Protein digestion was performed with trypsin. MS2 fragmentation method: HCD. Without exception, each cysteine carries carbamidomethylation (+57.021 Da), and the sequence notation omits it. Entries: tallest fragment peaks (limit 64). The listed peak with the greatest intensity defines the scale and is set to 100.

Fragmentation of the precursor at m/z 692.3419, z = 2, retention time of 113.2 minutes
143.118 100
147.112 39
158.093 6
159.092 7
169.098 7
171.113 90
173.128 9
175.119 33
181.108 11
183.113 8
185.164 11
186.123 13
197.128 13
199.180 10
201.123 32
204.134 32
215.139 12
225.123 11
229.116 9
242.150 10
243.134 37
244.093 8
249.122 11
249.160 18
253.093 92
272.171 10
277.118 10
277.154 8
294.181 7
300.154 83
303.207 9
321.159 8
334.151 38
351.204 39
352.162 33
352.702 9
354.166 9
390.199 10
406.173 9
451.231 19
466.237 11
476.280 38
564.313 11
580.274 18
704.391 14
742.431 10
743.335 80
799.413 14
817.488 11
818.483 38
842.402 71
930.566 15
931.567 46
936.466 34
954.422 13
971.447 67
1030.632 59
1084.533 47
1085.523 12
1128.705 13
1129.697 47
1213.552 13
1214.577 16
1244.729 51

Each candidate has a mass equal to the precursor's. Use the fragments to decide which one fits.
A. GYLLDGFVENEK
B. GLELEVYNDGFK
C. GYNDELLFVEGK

B, i.e. GLELEVYNDGFK. Matched ions (b and y): 2 for A, 11 for B and 2 for C.

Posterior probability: 99%
Assigned peaks:
  143.12 a2
  147.11 y1
  171.11 b2
  201.12 int. EV-CO
  215.14 int. LE-CO
  225.12 int. LE-H2O
  229.12 int. EV
  243.13 int. LE
  277.15 y2-NH3
  294.18 y2
  300.15 b3
  351.20 y3
  466.24 y4
  580.27 y5
  743.34 y6
  842.40 y7
  954.42 y8-NH3
  971.45 y8
  1084.53 y9
Probably co-isolated: HDVVILLDSITR, 2+, precursor 690.90. Ions: y1 175.12, b2 253.09, b3 352.16, b4 451.23, y4 476.28, b5 564.31, y6 704.39, y8 930.57, y10 1128.71